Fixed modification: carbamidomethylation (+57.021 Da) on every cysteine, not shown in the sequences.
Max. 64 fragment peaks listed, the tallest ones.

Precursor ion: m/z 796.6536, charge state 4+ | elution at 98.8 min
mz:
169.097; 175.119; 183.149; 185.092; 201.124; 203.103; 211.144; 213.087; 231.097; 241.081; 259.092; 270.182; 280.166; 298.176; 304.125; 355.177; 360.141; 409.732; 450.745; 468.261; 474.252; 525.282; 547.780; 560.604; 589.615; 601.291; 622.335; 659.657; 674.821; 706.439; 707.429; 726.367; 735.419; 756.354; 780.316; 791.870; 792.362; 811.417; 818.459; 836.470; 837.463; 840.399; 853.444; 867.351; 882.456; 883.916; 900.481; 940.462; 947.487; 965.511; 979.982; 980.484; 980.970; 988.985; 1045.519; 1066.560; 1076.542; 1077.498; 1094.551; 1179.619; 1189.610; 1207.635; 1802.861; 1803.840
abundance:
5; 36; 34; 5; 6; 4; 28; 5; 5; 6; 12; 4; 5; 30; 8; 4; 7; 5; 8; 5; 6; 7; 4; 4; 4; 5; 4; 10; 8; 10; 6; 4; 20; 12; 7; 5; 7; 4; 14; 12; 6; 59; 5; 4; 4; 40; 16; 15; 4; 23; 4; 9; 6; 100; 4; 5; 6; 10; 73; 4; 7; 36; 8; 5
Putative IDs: {"LPWAGPLTEELPLSPAYFGEDGIFRHDR": "favoured", "PLWAGPLTEELPLSPAYFGEDGIFRHDR": "outside chance"}
The order of two neighbouring residues is in doubt.
Measured neutral mass: 3182.585 Da
Fragment matches for the leading candidate: {"175.119": "y1", "900.481": "y7", "450.745": "y7++", "601.291": "y10++", "674.821": "y11++", "756.354": "y12++", "791.870": "y13++", "840.399": "y14++", "560.604": "y14+++", "883.916": "y15++", "589.615": "y15+++", "940.462": "y16++", "988.985": "y17++", "659.657": "y17+++", "1045.519": "y18++", "211.144": "b2", "468.261": "b4", "525.282": "b5", "622.335": "b6", "735.419": "b7", "836.470": "b8", "965.511": "b9", "1094.551": "b10", "1207.635": "b11", "979.982": "y17-H2O++", "818.459": "b8-H2O", "1076.542": "b10-H2O", "183.149": "a2", "707.429": "a7", "1066.560": "a10", "169.097": "internal-PA", "185.092": "internal-SP", "201.124": "internal-LS", "203.103": "internal-TE-CO", "213.087": "internal-TE-H2O", "231.097": "internal-TE", "241.081": "internal-EE-H2O", "259.092": "internal-EE", "280.166": "internal-PLS-H2O", "298.176": "internal-PLS", "355.177": "internal-PWA", "360.141": "internal-TEE", "980.484": "y17-H2O++ iso1"}

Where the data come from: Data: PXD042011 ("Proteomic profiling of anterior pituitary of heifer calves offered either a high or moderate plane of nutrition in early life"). Sample origin: Bos taurus. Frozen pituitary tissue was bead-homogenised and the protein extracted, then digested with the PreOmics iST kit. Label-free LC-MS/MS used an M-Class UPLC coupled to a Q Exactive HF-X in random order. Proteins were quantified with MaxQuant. The sample: material: anterior pituitary; time: 21 weeks of age. Proteins were proteolysed with trypsin. The technique used to fragment the peptides was HCD.